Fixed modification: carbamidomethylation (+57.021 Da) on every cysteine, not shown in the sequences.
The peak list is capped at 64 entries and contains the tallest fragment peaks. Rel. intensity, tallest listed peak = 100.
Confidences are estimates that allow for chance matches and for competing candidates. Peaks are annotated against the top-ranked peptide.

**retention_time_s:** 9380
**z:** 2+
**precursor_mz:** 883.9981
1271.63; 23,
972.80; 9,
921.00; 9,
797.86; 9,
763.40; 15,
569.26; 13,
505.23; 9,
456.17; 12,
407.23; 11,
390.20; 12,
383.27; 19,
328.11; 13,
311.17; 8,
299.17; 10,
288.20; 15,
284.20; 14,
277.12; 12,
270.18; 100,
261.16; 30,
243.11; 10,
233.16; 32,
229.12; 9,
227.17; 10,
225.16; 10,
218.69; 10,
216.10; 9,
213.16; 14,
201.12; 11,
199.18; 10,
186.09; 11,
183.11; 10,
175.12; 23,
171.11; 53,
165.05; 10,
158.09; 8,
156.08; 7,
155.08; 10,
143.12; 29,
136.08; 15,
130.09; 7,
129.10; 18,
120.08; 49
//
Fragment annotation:
  261.16 y2 +NK
  1271.63 y11
  171.11 b2 +AV
  270.18 b3 +V
  383.27 b4 +L
  129.10 y1-H2O
  130.09 y1-NH3
  143.12 a2
  328.11 internal PDD
  456.17 internal PDDQ
  569.26 internal PDDQL
Peptide matches:
#1 AVVLLPDDQLESLLNK | 90%
Chemical formula: C79H135N19O26 | Monoisotopic mass: 1765.9826 Da | Precursor error: -0.5 ppm | Share of listed intensity explained: 44% | Source protein: DNA 3'-5' helicase (helD, B4EVE0) | Measured neutral mass: 1765.982 Da

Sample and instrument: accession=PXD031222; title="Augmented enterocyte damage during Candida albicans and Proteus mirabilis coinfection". Organisms in this study: Candida albicans and Proteus mirabilis HI4320. Sample conditions: strain: HI4320; medium: KBM cell culture medium; treatment: none (unconditioned medium); time: 5 h. The digesting enzyme was trypsin. Data acquired on Q Exactive HF.